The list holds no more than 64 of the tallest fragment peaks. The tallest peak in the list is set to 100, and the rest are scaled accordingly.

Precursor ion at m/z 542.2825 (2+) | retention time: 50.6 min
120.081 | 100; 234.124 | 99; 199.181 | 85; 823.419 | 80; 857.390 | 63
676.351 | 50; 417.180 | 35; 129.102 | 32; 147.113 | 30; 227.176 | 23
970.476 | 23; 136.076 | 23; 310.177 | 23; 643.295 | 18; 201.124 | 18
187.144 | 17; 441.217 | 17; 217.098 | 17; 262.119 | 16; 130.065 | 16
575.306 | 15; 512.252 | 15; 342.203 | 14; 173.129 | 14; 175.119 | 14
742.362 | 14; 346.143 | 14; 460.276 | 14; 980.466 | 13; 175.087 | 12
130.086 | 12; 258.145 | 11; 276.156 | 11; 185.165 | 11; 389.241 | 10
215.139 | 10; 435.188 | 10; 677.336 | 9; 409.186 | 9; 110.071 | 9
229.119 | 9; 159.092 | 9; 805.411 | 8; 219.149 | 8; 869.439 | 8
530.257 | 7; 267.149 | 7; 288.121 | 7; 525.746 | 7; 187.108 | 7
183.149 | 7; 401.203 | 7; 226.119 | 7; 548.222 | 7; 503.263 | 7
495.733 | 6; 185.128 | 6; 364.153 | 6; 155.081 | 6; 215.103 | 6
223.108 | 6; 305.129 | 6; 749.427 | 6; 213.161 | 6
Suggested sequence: LLDVMAMYK (confident)
Formula: C49H82N10O13S2 | Calculated monoisotopic mass: 1082.5504 Da | Cleavages seen: 8 of 8 | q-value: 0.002 | Precursor neutral mass: 1082.550 Da
Assigned peaks: 147.113 y1, 310.177 y2, 441.217 y3, 512.252 y4, 643.295 y5, 742.362 y6, 857.390 y7, 970.476 y8, 227.176 b2, 342.203 b3, 129.102 y1-H2O, 130.086 y1-NH3, 199.181 a2, 346.143 int(DVM), 417.180 int(DVMA), 136.076 imm. Y

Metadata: The protein sample was treated with trypsin for digestion. MS instrument: Orbitrap Fusion Lumos.